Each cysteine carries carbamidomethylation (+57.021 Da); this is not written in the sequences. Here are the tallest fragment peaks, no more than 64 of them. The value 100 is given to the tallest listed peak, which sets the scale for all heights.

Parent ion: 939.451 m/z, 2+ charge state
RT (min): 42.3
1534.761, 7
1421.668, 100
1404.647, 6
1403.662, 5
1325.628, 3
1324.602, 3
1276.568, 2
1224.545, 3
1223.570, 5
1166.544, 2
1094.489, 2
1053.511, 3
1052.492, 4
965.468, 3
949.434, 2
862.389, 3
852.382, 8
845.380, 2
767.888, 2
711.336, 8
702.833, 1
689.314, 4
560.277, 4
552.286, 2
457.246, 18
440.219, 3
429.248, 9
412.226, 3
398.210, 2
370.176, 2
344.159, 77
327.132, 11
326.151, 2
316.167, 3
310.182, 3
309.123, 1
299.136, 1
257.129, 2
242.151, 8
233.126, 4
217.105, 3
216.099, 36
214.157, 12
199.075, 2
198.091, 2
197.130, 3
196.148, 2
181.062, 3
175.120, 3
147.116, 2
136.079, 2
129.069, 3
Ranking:
- SQQIPTGNSLYESYYK | near certain
Elemental formula: C84H124N20O29
Calculated monoisotopic mass: 1876.8843 Da
Matched intensity: 88%
Bond coverage: 13 of 15
Protein match: Epidermal growth factor receptor substrate 15-like 1 (EPS15L1, Q9UBC2)
Observed mass: 1876.887 Da
Residues whose order the peaks leave open: S1-Q2, S13-Y14
Fragment matches: 147.116 is y1, 310.182 is y2, 560.277 is y4, 689.314 is y5, 852.382 is y6, 965.468 is y7, 1052.492 is y8, 1166.544 is y9, 1223.570 is y10, 1324.602 is y11, 1421.668 is y12, 711.336 is y12^2, 1534.761 is y13, 767.888 is y13^2, 216.099 is b2, 344.159 is b3, 457.246 is b4, 1403.662 is y12-H2O, 1404.647 is y12-NH3, 702.833 is y12-NH3^2, 198.091 is b2-H2O, 199.075 is b2-NH3, 326.151 is b3-H2O, 327.132 is b3-NH3, 440.219 is b4-NH3, 316.167 is a3, 429.248 is a4, 214.157 is int QI-CO, 242.151 is int QI, 370.176 is int PTGN, 136.079 is imm Y, 217.105 is b2 isotope

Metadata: The sample originates from Homo sapiens. Spectra were acquired by HCD fragmentation.